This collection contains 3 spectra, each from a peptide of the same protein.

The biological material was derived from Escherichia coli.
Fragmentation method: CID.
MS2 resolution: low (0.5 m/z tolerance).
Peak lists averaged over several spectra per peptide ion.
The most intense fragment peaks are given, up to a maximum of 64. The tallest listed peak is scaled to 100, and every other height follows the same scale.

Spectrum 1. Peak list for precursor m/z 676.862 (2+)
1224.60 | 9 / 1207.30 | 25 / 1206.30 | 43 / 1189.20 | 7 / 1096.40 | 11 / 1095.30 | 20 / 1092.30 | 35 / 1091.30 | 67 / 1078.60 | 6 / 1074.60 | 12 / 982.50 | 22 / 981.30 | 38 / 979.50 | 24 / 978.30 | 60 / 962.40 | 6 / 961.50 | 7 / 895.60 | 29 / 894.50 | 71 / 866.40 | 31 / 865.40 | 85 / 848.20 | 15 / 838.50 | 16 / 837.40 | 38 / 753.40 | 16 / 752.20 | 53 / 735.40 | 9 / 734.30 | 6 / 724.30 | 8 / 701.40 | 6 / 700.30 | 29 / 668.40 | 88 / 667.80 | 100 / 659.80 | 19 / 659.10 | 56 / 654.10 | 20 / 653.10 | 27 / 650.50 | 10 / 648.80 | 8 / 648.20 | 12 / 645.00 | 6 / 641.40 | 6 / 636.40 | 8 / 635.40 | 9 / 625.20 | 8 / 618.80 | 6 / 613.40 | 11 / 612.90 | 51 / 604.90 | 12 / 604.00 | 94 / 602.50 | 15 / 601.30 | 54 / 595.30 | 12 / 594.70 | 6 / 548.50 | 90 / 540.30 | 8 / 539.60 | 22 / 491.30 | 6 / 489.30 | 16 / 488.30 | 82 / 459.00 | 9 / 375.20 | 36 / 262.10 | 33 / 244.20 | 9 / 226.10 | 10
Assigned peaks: 262.10 = y2 +DK, 375.20 = y3 +L, 488.30 = y4 +L, 601.30 = y5 +I, 700.30 = y6 +V, 837.40 = y7 +H, 894.50 = y8 +G, 981.30 = y9 +S, 491.30 = y9++, 1095.30 = y10 +N, 548.50 = y10++, 1224.60 = y11 +E, 612.90 = y11++, 648.20 = y12++ +A, 459.00 = b5, 653.10 = b7 +GH, 752.20 = b8 +V, 865.40 = b9 +I, 978.30 = b10 +L, 1091.30 = b11 +L, 1206.30 = b12 +D, 1078.60 = y10-NH3, 734.30 = b8-H2O, 848.20 = b9-NH3, 961.50 = b10-NH3, 625.20 = a7, 667.80 = precursor-H2O++, 489.30 = y4 iso1, 701.40 = y6 iso1, 838.50 = y7 iso1, 866.40 = b9 iso1, 895.60 = y8 iso1, 962.40 = b10-NH3 iso1, 1092.30 = b11 iso1, 1096.40 = y10 iso1, 1207.30 = b12 iso1
Suggested sequence: GAENSGHVILLDK
Confidence: secure

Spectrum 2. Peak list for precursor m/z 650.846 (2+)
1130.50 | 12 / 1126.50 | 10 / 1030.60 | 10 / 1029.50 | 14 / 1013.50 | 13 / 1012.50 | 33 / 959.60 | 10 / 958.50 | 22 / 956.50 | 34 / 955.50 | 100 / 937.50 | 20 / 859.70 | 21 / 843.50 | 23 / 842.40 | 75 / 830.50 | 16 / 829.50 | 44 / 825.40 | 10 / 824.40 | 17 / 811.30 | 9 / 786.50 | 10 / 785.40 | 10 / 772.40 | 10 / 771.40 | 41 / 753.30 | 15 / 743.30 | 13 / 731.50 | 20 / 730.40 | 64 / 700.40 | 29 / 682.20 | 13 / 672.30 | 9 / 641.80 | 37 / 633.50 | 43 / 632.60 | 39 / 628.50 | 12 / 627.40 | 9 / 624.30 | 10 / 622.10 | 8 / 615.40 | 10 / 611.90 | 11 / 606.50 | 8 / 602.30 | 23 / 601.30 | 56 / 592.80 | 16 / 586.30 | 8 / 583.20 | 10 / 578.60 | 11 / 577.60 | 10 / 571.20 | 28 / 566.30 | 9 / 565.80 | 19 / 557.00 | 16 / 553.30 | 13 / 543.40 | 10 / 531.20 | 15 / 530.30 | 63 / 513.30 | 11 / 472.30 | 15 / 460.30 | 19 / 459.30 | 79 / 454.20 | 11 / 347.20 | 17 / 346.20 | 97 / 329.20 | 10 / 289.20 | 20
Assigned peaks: 289.20 = y2 +NR, 346.20 = y3 +G, 459.30 = y4 +L, 530.30 = y5 +A, 601.30 = y6 +A, 730.40 = y7 +E, 829.50 = y8 +V, 958.50 = y9 +E, 1029.50 = y10 +A, 1130.50 = y11 +T, 565.80 = y11++, 615.40 = y12++ +V, 472.30 = b5, 700.40 = b7 +VE, 771.40 = b8 +A, 842.40 = b9 +A, 955.50 = b10 +L, 1012.50 = b11 +G, 1126.50 = b12 +N, 329.20 = y3-NH3, 513.30 = y5-NH3, 454.20 = b5-H2O, 553.30 = b6-H2O, 753.30 = b8-H2O, 824.40 = b9-H2O, 937.50 = b10-H2O, 641.80 = precursor-H2O++, 460.30 = y4 iso1, 531.20 = y5 iso1, 602.30 = y6 iso1, 731.50 = y7 iso1, 772.40 = b8 iso1, 825.40 = b9-H2O iso1, 830.50 = y8 iso1, 843.50 = b9 iso1, 956.50 = b10 iso1, 959.60 = y9 iso1, 1013.50 = b11 iso1, 1030.60 = y10 iso1
Suggested sequence: AVTAEVEAALGNR
Confidence: secure

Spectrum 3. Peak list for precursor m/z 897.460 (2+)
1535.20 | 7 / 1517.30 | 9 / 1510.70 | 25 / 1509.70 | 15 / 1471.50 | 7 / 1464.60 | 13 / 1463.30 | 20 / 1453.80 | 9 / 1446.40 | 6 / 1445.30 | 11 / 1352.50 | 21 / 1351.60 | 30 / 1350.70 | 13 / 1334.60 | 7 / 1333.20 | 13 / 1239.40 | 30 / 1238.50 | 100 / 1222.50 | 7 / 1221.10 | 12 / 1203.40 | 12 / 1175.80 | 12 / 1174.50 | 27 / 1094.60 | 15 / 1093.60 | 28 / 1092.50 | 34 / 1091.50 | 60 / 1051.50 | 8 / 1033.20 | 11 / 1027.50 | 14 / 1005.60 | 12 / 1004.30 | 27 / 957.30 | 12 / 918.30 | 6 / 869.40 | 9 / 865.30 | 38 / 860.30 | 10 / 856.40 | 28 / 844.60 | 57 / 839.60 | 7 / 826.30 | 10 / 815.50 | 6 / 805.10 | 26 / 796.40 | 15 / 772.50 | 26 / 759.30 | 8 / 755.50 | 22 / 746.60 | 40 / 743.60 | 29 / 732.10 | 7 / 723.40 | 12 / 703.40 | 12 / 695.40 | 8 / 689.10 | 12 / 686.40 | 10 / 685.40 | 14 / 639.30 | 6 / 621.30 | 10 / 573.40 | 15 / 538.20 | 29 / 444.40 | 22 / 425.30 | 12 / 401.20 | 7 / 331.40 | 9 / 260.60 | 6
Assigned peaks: 331.40 = y3 +ALK, 444.40 = y4 +L, 573.40 = y5 +E, 743.60 = y7 +GL, 1004.30 = y9 +NM[Oxidation], 1091.50 = y10 +S, 1238.50 = y11 +M[Oxidation], 1351.60 = y12 +L, 1509.70 = y14 +GT, 755.50 = y14++, 805.10 = y15++ +V, 703.40 = b8, 1051.50 = b11 +SNM[Oxidation], 1350.70 = b14 +GLE, 1334.60 = y12-NH3, 746.60 = y14-H2O++, 425.30 = b6-H2O, 538.20 = b7-H2O, 685.40 = b8-H2O, 1203.40 = b13-H2O, 1092.50 = y10 iso1, 1239.40 = y11 iso1, 1352.50 = y12 iso1
Suggested sequence: GGAVGTLM[Oxidation]SNM[Oxidation]GLELALK
Confidence: secure

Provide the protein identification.
Phosphoglucosamine mutase (glmM, P31120).

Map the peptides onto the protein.
GGAVGTLMSNMGLELALK (278-295), GAENSGHVILLDK (323-335), AVTAEVEAALGNR (393-405).

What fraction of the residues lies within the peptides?
They cover 10% of the protein, 44 of its 445 residues.